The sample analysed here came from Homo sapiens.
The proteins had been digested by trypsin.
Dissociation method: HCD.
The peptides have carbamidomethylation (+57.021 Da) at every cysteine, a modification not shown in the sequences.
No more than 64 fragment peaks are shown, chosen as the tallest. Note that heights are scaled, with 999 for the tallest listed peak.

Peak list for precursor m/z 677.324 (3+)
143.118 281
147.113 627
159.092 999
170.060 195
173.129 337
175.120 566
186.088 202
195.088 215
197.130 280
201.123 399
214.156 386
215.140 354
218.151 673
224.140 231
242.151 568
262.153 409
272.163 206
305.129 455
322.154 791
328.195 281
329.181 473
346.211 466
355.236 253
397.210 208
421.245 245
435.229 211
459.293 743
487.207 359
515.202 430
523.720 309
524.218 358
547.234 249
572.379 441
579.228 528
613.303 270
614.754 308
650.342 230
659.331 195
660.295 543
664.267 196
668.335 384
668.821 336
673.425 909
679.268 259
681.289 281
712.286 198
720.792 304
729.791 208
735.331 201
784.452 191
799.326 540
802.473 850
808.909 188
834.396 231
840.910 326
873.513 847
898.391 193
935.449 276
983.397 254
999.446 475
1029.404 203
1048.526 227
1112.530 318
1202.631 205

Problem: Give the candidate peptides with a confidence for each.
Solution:
1) WYHGHM[Oxidation]SGGQAETLLQAK - firm

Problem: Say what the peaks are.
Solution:
ion	m/z
y1	147.113
y2	218.151
y3	346.211
y4	459.293
y5	572.379
y6	673.425
y7	802.473
y8	873.513
y12	1202.631
y16^2	840.910
b3	487.207
b5	681.289
b9	1029.404
b9^2	515.202
b10^2	579.228
b11^2	614.754
b12^2	679.268
b13^2	729.791
y2-17	201.123
y3-17	329.181
y7-18	784.452
y16-64^2	808.909
b13-18^2	720.792
b16-17^2	898.391
a2	322.154
internal-GQ	186.088
internal-HG	195.088
internal-TL-18	197.130
internal-LQ-28	214.156
internal-TL	215.140
internal-LQ	242.151
internal-LLQ	355.236
imm. W	159.092

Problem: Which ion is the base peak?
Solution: m/z 159.092: imm. W, the immonium ion of tryptophan.